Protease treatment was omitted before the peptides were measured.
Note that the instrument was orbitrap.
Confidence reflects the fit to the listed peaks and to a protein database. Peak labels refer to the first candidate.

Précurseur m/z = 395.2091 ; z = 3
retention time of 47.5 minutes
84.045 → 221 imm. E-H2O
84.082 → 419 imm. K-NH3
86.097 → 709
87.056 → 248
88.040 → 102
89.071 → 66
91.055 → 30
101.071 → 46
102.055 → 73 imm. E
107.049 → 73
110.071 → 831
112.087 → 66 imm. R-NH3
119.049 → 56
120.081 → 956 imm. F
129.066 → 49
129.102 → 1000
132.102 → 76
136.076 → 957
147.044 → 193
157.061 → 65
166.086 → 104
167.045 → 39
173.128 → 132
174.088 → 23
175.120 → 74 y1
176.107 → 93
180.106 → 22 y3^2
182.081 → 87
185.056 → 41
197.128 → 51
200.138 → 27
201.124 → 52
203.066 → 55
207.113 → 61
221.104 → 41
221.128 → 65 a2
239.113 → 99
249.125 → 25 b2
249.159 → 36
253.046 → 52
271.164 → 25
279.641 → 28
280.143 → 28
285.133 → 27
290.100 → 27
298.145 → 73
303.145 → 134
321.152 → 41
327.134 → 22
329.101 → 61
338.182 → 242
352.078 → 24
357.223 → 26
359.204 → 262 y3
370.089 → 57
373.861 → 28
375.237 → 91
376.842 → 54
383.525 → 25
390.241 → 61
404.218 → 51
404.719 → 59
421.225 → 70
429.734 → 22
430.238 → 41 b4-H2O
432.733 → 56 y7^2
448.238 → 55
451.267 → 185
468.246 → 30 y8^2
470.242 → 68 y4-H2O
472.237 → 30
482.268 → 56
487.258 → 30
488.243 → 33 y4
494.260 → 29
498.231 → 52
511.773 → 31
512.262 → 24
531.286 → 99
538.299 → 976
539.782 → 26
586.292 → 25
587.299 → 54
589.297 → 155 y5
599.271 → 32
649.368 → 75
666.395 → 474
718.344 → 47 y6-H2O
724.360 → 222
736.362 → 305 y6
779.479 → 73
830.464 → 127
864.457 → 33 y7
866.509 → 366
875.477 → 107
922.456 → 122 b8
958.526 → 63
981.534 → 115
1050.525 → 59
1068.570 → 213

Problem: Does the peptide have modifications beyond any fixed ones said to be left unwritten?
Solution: No, nothing to report.

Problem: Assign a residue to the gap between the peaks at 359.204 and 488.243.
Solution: The gap amounts to 129.039; the matching residue is glutamate (E) at residue mass 129.043.

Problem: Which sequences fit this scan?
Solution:
  FTAKFTEPSR (0.99)
Likely co-fragmented peptide: NSDSLKSIRY, charge 3, m/z 394.88; its peaks: y1 = 182.08, y2 = 338.18, y3 = 451.27, y4 = 538.30, y5 = 666.40, y6 = 779.48, y7 = 866.51, y8 = 981.53, y9 = 1068.57